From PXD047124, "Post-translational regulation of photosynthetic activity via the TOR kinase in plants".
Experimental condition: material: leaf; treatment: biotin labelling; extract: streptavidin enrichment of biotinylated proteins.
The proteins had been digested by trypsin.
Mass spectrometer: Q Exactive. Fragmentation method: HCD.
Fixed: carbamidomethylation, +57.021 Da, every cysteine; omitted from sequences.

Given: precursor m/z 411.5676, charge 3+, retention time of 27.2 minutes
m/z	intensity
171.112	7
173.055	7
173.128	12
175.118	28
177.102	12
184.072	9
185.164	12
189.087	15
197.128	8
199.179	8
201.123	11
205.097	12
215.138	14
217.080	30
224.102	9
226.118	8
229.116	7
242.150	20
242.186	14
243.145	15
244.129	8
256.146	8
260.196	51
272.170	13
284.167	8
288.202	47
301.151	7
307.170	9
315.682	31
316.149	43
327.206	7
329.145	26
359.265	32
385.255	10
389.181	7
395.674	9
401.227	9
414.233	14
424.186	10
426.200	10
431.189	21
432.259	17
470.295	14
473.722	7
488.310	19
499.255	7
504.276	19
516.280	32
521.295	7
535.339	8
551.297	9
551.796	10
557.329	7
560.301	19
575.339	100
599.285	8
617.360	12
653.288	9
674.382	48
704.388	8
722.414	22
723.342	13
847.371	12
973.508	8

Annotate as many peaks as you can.
m/z 242.186: b2
m/z 256.146: b5²⁺
m/z 260.196: y2
m/z 301.151: internal KDG
m/z 316.149: internal SEV
m/z 359.265: y3
m/z 389.181: internal GPFS
m/z 401.227: y7-H2O²⁺
m/z 414.233: b4
m/z 470.295: y4-H2O
m/z 488.310: y4
m/z 551.297: y10-H2O²⁺
m/z 551.796: y10-NH3²⁺
m/z 557.329: y5-H2O
m/z 560.301: y10²⁺
m/z 575.339: y5
m/z 704.388: y6-H2O
m/z 722.414: y6
m/z 973.508: b9

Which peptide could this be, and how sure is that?
1) LKDGPFSEVLK [0.99]

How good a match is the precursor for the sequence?
Calculated m/z: 411.5677; error: -0.2 ppm.

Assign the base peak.
The ion y5 gives the peak at m/z 575.339; it corresponds to the last 5 residues (SEVLK), charge 1+.